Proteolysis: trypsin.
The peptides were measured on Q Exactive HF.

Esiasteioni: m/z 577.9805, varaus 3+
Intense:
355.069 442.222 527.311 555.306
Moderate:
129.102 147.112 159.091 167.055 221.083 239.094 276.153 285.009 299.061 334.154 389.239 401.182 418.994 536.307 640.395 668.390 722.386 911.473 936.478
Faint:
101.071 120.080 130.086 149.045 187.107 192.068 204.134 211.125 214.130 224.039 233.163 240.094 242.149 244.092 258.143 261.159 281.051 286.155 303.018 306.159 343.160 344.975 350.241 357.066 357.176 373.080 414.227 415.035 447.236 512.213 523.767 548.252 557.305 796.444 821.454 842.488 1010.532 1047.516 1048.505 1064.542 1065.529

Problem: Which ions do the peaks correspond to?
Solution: y_1 at 147.112 | y_2 at 276.153 | y_3 at 389.239 | y_4 at 536.307 | y_5 at 722.386 | y_6 at 821.454 | y_7 at 936.478 | y_8 at 1064.542 | b_2 at 214.130 | b_4 at 442.222 | b_5 at 555.306 | b_6 at 668.390 | b_7 at 796.444 | b_8 at 911.473 | y_1-H2O at 129.102 | y_1-NH3 at 130.086 | y_2-H2O at 258.143 | y_8-NH3 at 1047.516 | y_8-H2O++ at 523.767 | b_8-H2O++ at 447.236 | a_4 at 414.227 | a_5 at 527.311 | a_6 at 640.395 | FL-CO internal at 233.163 | LQ internal at 242.149 | QD internal at 244.092 | FL internal at 261.159 | VW internal at 286.155 | WF-CO internal at 306.159 | WF internal at 334.154 | QDV internal at 343.160 | LQD internal at 357.176 | DVW internal at 401.182 | DVWF internal at 548.252 | Q immonium at 101.071 | F immonium at 120.080 | W immonium at 159.091

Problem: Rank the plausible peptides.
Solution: RGPMLLQDVWFLEK
ID confidence: 99%
Alternative assignments: none

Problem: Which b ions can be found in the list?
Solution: b2, b4, b5, b6, b7 and b8.

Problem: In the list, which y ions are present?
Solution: y1, y2, y3, y4, y5, y6, y7 and y8.